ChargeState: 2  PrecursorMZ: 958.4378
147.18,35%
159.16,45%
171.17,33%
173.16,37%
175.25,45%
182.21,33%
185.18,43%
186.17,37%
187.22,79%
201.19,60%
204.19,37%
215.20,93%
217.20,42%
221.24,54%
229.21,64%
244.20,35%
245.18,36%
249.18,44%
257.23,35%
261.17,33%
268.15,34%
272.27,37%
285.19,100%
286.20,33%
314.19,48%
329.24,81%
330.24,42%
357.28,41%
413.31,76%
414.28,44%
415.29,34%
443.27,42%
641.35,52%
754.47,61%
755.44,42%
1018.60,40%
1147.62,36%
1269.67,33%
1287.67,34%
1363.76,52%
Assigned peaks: 182.21 y1, 329.24 y2, 285.19 b2, 413.31 b3, 641.35 b5, 754.47 b6, 257.23 a2
Possible identities:
* FHQLDITDDNSISTFY: 90%
Error: -1.3 ppm
Matched intensity: 23%
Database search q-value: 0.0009
Organism: Apis mellifera
Neutral mass: 1914.861 Da
Specificity: one end was not made by the enzyme
Residues the ladder does not order: F1-H2, L4-D5, T7-T14

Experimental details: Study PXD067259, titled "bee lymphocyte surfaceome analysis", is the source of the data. Origin (species): Apis mellifera. Conditions of this sample: material: hemocytes; extract: cell-surface tryptic shaving peptides. Proteolysis: trypsin. The fragmentation method was HCD, and the measurements were made on Orbitrap Exploris 240. The fragment scans are low resolution (about ±0.5 m/z).